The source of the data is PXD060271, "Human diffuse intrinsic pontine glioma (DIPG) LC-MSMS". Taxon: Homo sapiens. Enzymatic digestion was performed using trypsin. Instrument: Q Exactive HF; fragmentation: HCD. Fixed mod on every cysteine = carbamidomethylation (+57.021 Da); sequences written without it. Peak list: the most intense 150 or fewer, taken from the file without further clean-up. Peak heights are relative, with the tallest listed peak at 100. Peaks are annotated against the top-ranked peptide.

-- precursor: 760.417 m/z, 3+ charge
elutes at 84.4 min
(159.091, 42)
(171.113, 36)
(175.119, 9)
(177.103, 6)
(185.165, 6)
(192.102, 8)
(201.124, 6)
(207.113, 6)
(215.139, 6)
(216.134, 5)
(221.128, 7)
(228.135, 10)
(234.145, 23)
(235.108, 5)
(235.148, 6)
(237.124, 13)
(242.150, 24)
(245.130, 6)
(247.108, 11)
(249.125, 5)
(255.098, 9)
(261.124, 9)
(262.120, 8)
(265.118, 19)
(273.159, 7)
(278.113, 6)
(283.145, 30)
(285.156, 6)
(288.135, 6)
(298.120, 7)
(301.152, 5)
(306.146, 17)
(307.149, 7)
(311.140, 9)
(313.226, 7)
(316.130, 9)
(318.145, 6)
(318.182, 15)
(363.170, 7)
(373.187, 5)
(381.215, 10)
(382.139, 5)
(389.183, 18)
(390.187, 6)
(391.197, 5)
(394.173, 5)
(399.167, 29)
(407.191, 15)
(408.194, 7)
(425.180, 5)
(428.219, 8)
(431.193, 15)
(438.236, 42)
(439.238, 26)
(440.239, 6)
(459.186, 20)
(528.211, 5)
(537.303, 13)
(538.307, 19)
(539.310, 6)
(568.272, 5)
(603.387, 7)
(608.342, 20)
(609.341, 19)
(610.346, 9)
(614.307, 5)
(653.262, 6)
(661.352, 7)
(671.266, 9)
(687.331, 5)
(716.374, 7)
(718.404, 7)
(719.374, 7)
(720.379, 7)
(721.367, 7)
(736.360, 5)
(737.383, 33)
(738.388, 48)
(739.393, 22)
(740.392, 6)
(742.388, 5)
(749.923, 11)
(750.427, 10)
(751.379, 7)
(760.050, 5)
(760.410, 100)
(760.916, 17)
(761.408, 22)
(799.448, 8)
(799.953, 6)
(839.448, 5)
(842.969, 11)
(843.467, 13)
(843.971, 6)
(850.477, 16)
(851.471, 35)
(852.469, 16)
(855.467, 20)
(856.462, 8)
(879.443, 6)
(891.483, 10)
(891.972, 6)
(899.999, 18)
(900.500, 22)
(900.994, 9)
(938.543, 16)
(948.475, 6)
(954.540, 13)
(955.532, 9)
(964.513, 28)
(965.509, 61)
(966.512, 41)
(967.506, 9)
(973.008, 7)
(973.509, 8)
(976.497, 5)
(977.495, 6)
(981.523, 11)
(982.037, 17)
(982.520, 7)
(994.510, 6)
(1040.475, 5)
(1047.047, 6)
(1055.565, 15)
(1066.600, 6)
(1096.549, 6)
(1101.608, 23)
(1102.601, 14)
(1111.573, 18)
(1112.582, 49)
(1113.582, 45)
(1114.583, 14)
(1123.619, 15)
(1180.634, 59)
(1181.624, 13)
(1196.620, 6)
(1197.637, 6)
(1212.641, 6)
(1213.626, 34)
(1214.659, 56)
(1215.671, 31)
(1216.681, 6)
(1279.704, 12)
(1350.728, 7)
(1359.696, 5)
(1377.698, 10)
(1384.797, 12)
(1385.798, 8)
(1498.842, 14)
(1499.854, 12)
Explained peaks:
603.39 → y5
718.40 → y6
855.47 → y7
954.54 → y8
1101.61 → y9
1384.80 → y12
1498.84 → y13
749.92 → y13 2+
799.45 → y14 2+
842.97 → y15 2+
900.00 → y16 2+
981.52 → y17 2+
171.11 → b2
318.18 → b3
891.48 → y16-NH3 2+
973.01 → y17-NH3 2+
994.51 → b18-NH3 2+
760.41 → precursor 3+
750.43 → y13 2+ 13C
799.95 → y14 2+ 13C
843.47 → y15 2+ 13C
843.97 → y15 2+ 13C2
900.50 → y16 2+ 13C
900.99 → y16 2+ 13C2
973.51 → y17-NH3 2+ 13C
1385.80 → y12 13C
1499.85 → y13 13C
Possible peptides:
* AVFYNSVNGIIFVHDLTNKK 99%
Elemental formula: C106H163N27O29
Monoisotopic mass: 2278.2110 Da
Share of listed intensity explained: 20%
Source protein: Rab-like protein 3 (RABL3, Q5HYI8)
Protein positions: 82-101
Measured neutral mass: 2278.229 Da
Order not shown by the fragments: A1-V2, G9-I11, L16-K20